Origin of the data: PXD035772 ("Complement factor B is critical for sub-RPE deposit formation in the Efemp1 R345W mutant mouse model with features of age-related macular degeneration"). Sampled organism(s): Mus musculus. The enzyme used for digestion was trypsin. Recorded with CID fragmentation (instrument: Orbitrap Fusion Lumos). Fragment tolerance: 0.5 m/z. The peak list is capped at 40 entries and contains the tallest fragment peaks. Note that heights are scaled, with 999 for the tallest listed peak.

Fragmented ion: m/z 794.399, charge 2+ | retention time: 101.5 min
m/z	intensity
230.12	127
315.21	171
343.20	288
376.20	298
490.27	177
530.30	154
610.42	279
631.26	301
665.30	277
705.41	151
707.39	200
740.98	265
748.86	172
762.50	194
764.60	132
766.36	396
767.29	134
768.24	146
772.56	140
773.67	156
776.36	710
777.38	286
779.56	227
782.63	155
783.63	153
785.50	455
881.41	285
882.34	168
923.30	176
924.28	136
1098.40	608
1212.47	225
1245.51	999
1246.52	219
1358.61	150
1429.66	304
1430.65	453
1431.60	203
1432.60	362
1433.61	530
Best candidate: [+229.1629]-IFGC[+57.0215]SEC[+57.0215]EK[+229.1629] (0.98)
Molecular formula: C62[13C]8H112N14[15N]2O21S2; Calculated mass: 1586.7838 Da; Explained intensity: 56%; Neutral mass: 1586.783 Da
Matched peaks: a(1) (315.21), b(1) (343.20), y(1) (376.20), b(2) (490.27), b(3)-NH3 (530.30), y(3) (665.30), b(4) (707.39), a(5) (766.36), b(5)-H2O (776.36), b(5)-H2O isotope (777.38), precursor-H2O^2 (785.50), y(5) (881.41), y(5) isotope (882.34), b(6) (923.30), y(7) (1098.40), b(8) (1212.47), y(8) (1245.51), y(8) isotope (1246.52)